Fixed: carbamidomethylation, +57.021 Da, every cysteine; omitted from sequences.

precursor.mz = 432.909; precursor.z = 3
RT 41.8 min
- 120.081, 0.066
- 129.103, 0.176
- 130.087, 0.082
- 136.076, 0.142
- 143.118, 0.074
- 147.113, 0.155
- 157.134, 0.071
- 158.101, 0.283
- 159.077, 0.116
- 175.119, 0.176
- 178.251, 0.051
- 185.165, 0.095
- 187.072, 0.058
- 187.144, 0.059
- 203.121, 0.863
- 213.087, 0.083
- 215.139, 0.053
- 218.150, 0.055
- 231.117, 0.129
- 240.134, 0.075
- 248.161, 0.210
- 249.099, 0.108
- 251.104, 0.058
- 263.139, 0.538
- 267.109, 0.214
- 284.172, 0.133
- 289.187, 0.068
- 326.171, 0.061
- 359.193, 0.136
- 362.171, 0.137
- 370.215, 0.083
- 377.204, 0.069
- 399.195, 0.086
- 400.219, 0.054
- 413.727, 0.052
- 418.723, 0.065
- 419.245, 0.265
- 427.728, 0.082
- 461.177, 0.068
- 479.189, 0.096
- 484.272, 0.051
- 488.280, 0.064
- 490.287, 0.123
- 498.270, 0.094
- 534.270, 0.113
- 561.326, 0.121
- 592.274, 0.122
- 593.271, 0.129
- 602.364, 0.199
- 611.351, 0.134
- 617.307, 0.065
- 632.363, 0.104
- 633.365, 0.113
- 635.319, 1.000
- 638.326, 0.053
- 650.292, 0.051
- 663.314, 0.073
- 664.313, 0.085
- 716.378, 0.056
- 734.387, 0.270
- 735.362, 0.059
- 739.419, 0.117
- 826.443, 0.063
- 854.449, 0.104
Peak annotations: 175.119: y1+, 203.121: a2+, 231.117: b2+, 370.215: y7++, 418.723: y8-H2O++, 427.728: y8++, 484.272: y9++, 602.364: y6+, 739.419: y7+, 854.449: y8+
Top candidate: MVVIDHGGLVTR
Certainty: 0.99
Elemental formula: C56H97N17O16S
Calculated mass: 1295.7020 Da
Matched intensity: 21%
Residues the ladder does not order: M1-V2, G7-T11
Apparently also in the isolation window: EHPDLAAALETK (3+), giving 147.113: y1+, 248.161: y2+, 267.109: b2+, 377.204: y3+, 479.189: b4+, 490.287: y4+, 561.326: y5+, 592.274: b5+, 632.363: y6+, 663.314: b6+

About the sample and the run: Source species: Moorella thermoacetica ATCC 39073. Sample details: strain: ATCC 39073. The digesting enzyme was trypsin. Measured on Orbitrap Fusion Lumos (HCD).